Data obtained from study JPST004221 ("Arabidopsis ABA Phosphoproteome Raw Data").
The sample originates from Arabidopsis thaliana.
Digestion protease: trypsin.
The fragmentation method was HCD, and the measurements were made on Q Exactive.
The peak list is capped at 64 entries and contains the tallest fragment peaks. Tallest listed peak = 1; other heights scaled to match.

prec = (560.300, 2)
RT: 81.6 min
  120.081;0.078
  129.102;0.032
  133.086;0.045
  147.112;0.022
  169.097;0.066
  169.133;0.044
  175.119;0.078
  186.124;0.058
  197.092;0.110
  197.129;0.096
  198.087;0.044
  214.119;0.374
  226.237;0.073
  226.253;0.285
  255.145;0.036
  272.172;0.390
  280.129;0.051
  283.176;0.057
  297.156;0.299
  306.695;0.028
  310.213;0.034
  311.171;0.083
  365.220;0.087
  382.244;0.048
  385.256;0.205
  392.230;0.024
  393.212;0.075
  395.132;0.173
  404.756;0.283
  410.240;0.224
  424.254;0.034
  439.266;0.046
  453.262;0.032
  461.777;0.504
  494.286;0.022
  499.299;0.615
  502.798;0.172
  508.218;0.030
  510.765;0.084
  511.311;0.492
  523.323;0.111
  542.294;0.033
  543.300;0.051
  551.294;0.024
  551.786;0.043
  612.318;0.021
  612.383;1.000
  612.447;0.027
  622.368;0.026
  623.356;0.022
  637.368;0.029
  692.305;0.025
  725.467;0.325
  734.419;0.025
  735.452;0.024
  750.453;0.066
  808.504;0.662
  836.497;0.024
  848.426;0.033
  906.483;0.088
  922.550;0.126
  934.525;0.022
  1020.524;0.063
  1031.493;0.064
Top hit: VNT[+79.9663]LLNLPR - 99%
Molecular formula: C46H83N14O16P
Theoretical neutral mass: 1118.5849 Da
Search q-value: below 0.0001
Neutral mass: 1118.585 Da
Peak labels: 175.12 = y1+ | 272.17 = y2+ | 385.26 = y3+ | 499.30 = y4+ | 612.38 = y5+ | 306.70 = y5++ | 725.47 = y6+ | 906.48 = y7+ | 1020.52 = y8+ | 510.77 = y8++ | 214.12 = b2+ | 395.13 = b3+ | 508.22 = b4+ | 848.43 = b7+ | 255.15 = y2-NH3+ | 808.50 = y7-H3PO4+ | 404.76 = y7-H3PO4++ | 922.55 = y8-H3PO4+ | 461.78 = y8-H3PO4++ | 197.09 = b2-NH3+ | 297.16 = b3-H3PO4+ | 410.24 = b4-H3PO4+ | 523.32 = b5-H3PO4+ | 637.37 = b6-H3PO4+ | 750.45 = b7-H3PO4+ | 186.12 = a2+ | 511.31 = precursor-H3PO4++ | 551.29 = precursor-H2O++ | 551.79 = precursor-NH3++